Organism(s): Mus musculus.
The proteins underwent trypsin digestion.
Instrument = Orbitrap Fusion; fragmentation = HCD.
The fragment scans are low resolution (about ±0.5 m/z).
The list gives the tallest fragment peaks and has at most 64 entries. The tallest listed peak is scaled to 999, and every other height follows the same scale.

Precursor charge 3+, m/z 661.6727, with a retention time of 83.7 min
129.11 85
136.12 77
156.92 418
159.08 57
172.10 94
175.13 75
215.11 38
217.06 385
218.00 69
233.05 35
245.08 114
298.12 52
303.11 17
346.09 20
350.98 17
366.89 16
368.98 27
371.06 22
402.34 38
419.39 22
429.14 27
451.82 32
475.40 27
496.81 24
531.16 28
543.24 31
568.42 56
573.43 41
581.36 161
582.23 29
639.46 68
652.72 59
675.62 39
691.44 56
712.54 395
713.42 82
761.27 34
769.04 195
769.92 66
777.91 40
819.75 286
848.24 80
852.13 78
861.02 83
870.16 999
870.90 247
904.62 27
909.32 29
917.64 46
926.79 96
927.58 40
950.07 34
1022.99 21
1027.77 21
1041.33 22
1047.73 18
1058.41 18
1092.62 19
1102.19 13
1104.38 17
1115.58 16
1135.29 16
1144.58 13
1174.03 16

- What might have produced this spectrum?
  MITTLFDTMRIEELNR
Match confidence: secure, 99%

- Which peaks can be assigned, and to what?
  156.92 (y1-H2O); 175.13 (y1); 217.06 (a2); 245.08 (b2); 346.09 (b3); 402.34 (y3); 429.14 (b4-H2O); 581.36 (y9++); 712.54 (y11++); 769.04 (y12++); 819.75 (y13++); 861.02 (y14-H2O++); 870.16 (y14++); 926.79 (y15++)

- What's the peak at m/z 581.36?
  You are looking at y9++ at m/z 581.36, which corresponds to the last 9 residues (TMRIEELNR), charge 2+.

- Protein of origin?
  Glutamate receptor ionotropic, delta-2 (Grid2, Q61625), residues 207 to 222.